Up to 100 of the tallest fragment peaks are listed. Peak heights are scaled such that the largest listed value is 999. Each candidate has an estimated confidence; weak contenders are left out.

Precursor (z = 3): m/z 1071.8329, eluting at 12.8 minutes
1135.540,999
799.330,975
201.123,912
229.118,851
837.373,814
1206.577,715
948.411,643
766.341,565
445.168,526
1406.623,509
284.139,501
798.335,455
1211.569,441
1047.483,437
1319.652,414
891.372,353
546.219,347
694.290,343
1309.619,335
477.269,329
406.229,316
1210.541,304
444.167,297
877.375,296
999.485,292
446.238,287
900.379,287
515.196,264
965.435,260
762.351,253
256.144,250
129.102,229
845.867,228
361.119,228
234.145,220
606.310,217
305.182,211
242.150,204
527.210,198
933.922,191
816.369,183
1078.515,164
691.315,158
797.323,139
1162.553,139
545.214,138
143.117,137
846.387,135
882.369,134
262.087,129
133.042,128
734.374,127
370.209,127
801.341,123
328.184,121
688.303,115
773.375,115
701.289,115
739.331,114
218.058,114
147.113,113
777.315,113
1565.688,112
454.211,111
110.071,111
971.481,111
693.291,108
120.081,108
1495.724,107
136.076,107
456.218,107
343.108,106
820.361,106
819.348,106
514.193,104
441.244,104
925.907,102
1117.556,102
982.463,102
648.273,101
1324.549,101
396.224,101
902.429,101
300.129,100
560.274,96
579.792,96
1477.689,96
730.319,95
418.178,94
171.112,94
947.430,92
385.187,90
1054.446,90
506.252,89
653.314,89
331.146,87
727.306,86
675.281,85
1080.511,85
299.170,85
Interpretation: DLVDKYQHYEDASC(+57.02)GLLAGLQAC(+57.02)EATASK (confident)
Modified residues: carbamidomethylation on C14 and carbamidomethylation on C23
Molecular formula: C136H213N37O49S2
Precursor error: +0.4 ppm
Share of listed intensity explained: 51%
Backbone bonds with an ion: 21 of 28
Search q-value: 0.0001
Neutral mass: 3212.477 Da
Order taken from the database: D1-L2, D4-Y6, Q7-H8, E10-D11, S13-G15
Peak annotations: y1 147.11, y2 234.15, y3 305.18, y4 406.23, y5 477.27, y6 606.31, y7 766.34, y8 837.37, y9 965.44, y10 1078.52, y11 1135.54, y12 1206.58, y13 1319.65, b2 229.12, b3 328.18, b6 734.37, b8 999.49, b9 1162.55, b11 1406.62, b12²⁺ 739.33, b15²⁺ 891.37, y1-H2O 129.10, y8-NH3 820.36, y9-H2O 947.43, y9-NH3 948.41, b8-NH3 982.46, b12-H2O²⁺ 730.32, b15-H2O²⁺ 882.37, a2 201.12, int GL-CO 143.12, int GL 171.11, int C(+57.02)G 218.06, int LQ 242.15, int GLQ 299.17, int C(+57.02)GL 331.15, int AC(+57.02)E-H2O 343.11, int AC(+57.02)E 361.12, int AGLQ 370.21, int SC(+57.02)GL 418.18, H immonium 110.07, C(cam) immonium 133.04, Y immonium 136.08

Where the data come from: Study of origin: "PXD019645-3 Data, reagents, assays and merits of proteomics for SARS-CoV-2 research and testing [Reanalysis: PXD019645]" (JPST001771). Sample details: material: cells. The protease used was trypsin. The experiment used Orbitrap Fusion Lumos as its mass spectrometer.